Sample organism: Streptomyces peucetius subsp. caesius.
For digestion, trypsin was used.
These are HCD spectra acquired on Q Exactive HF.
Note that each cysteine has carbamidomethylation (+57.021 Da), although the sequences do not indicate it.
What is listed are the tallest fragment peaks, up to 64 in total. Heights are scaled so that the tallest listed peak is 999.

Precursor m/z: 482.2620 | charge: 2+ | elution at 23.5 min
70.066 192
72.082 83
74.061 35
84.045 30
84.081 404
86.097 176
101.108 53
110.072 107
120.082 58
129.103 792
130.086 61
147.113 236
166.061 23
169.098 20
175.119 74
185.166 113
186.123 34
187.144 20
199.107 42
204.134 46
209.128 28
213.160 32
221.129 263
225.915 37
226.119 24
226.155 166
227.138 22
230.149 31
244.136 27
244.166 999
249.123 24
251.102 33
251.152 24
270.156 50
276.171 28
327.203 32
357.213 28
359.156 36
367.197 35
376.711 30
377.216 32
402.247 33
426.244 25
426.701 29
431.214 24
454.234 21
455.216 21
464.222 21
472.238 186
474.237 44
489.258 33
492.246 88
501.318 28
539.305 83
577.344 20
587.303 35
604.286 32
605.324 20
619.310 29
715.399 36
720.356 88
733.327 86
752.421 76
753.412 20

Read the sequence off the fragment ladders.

The precursor has m/z 482.2620 and charge 2+, which gives a neutral mass of 962.509 Da.

y series, reading in from the C-terminus, initial value water plus a proton (19.018):
y1 147.113: +128.095 = K
y2 244.166: +97.053 = P
y ion 587.303: +343.137 = a stretch of undetermined residues
y ion 715.399: +128.096 = K
Going from the last y ion to the whole peptide (MH+): 248.12 = possibly F + T (order not shown)

We read the b series from the N-terminus, starting from a proton (1.007):
b2 249.123: +248.116 = possibly F + T (order not shown)
b3 377.216: +128.093 = K
b4 492.246: +115.030 = D
b5 605.324: +113.078 = L/I
b6 720.356: +115.032 = D
From the last b ion up to MH+ less water: 225.15 = possibly K + P (order not shown)

Together the steps give <248.116>KDLDPK, with each open stretch written as its mass. Leu and Ile weigh the same, so both are written L.

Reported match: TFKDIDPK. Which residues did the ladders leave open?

TF weighs 248.116, for the gap of 248.116.
Peptide mass: 962.507 Da (calculated).

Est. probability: 0.99
Explained peaks: y1 147.113, y2 244.166, y5 587.303, y6 715.399, b2 249.123, b3 377.216, b4 492.246, b5 605.324, b6 720.356, y1-H2O 129.103, y1-NH3 130.086, y2-H2O 226.155, y2-NH3 227.138, b4-H2O 474.237, a1 74.061, a2 221.129, int FK 276.171, int KDI 357.213, int KDID 472.238, immonium P 70.066, immonium K-NH3 84.081, immonium L/I 86.097, immonium K 101.108, immonium F 120.082